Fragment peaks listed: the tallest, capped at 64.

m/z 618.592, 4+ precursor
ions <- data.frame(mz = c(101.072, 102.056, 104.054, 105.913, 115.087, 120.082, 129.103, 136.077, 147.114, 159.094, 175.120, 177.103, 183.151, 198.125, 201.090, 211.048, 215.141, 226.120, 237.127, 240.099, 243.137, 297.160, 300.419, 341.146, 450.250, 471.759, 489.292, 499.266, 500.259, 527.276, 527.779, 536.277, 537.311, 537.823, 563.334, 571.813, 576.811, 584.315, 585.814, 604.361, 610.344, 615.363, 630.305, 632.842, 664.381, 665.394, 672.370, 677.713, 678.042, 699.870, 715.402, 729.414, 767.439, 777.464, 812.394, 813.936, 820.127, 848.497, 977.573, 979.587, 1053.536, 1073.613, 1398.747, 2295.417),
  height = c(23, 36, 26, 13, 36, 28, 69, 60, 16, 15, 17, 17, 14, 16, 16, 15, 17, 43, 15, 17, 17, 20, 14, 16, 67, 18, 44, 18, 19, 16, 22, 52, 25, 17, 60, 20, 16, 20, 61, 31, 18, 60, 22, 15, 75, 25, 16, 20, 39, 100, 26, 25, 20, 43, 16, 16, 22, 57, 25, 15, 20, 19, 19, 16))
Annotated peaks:
ion	m/z
y1 +R	175.120
y4 +GFA	450.250
y5 +I	563.334
y6 +T	664.381
y7 +L	777.464
y8 +A	848.497
y10 +PQ	1073.613
y10++	537.311
b8++	471.759
b9++ +E	536.277
b10++ +V	585.814
b12 +LD	1398.747
b12++	699.870
b13+++ +P	499.266
y15-H2O++	813.936
b9-H2O	1053.536
b9-H2O++	527.276
b10-H2O++	576.811
internal-PQ-CO	198.125
internal-LT	215.141
internal-PQ	226.120
internal-EL	243.137
internal-PQA	297.160
internal-DPQ	341.146
immonium Q	101.072
immonium E	102.056
immonium F	120.082
Suggested sequence: RKELQTADEVLDPQALTIGFAR, firm
Modified residues: none; Intensity explained: 51%; Bond coverage: 11 of 21; Residues whose order the peaks leave open: R1-D8, L11-D12, G19-A21

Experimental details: Protein cleavage by trypsin. The peptide ions were fragmented by HCD; the mass spectrometer was Orbitrap Exploris 480.